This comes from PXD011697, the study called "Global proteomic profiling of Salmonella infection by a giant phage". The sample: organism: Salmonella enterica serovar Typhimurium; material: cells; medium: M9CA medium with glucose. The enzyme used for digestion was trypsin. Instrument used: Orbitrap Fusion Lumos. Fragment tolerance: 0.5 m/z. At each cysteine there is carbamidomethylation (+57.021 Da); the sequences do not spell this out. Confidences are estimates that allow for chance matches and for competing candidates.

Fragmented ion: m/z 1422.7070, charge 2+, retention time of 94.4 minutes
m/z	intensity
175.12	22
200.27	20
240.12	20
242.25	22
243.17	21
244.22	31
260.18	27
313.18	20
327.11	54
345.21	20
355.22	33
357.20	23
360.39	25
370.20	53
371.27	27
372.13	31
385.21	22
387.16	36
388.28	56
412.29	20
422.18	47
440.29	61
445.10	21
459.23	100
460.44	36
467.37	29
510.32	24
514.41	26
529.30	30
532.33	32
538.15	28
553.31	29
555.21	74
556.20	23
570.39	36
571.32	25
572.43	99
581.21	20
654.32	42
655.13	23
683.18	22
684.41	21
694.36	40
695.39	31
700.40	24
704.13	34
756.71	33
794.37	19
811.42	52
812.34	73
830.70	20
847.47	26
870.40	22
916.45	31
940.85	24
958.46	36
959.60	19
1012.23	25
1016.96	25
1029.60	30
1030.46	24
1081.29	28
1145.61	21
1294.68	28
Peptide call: (-17.03)-QKSLDQQFADLKADDEISEQLAQLK
Conf.: strong
Error: -6.8 ppm
Share of listed intensity explained: 44%
Bond coverage: 13 of 24
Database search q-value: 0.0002
Neutral mass: 2843.399 Da
Residues whose order the peaks leave open: Q1-K2, A9-E16, S18-E19, L24-K25
Interpreted peaks:
- y2, 260.18
- y3, 388.28
- y4, 459.23
- y5, 572.43
- y6, 700.40
- y8, 916.45
- y9, 1029.60
- y20 2+, 1145.61
- b2, 240.12
- b3, 327.11
- b4, 440.29
- b5, 555.21
- b7, 811.42
- b8, 958.46
- y2-H2O, 242.25
- y3-H2O, 370.20
- b4-H2O, 422.18
- b7-NH3, 794.37
- a4, 412.29
- b5 13C, 556.20
- b8 13C, 959.60
- y9 13C, 1030.46